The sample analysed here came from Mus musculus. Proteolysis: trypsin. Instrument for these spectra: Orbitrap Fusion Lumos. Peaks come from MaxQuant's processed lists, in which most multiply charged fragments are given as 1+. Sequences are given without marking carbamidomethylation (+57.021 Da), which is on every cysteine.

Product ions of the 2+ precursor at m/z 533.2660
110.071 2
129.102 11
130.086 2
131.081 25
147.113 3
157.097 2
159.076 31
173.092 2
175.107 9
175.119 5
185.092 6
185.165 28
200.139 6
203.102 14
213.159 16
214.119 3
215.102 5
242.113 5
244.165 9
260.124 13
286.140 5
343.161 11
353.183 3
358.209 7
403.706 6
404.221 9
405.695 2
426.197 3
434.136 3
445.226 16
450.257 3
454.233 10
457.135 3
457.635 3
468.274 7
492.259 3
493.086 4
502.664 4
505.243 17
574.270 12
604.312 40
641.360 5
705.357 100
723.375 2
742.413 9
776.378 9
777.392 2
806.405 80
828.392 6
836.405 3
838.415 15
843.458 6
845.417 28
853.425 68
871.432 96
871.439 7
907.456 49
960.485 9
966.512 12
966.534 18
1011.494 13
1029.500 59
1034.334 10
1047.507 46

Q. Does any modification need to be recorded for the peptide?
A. Yep: oxidation on M7.

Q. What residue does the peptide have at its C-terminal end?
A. K (lysine).

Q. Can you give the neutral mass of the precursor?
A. 1064.517 Da, obtained as 2 × (m/z − 1.00728).

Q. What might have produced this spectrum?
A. SATTTVM[+15.9949]NPK - secure, 99%

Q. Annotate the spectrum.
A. y(1)-H2O at 129.102, y(1)-NH3 at 130.086, a(2) at 131.081, y(1) at 147.113, b(2) at 159.076, internal AT at 173.092, internal TT-CO at 175.107, internal TT-H2O at 185.092, internal TT at 203.102, b(3)-H2O at 242.113, y(2) at 244.165, b(3) at 260.124, b(4)-H2O at 343.161, y(6)^2+ at 353.183, y(3) at 358.209, y(7)^2+ at 403.706, y(8)-H2O^2+ at 445.226, y(8)^2+ at 454.233, y(4) at 505.243, y(5) at 604.312, y(6)-CH4SO at 641.360, y(6) at 705.357, y(7)-CH4SO at 742.413, y(7) at 806.405, y(8)-CH4SO at 843.458, y(8) at 907.456, y(9)-H2O at 960.485

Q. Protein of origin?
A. Integrin beta-2 (Itgb2, P11835), residues 758 to 767.

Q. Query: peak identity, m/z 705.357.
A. For m/z 705.357, the assignment is y(6): the last 6 residues (TVMNPK), charge 1+.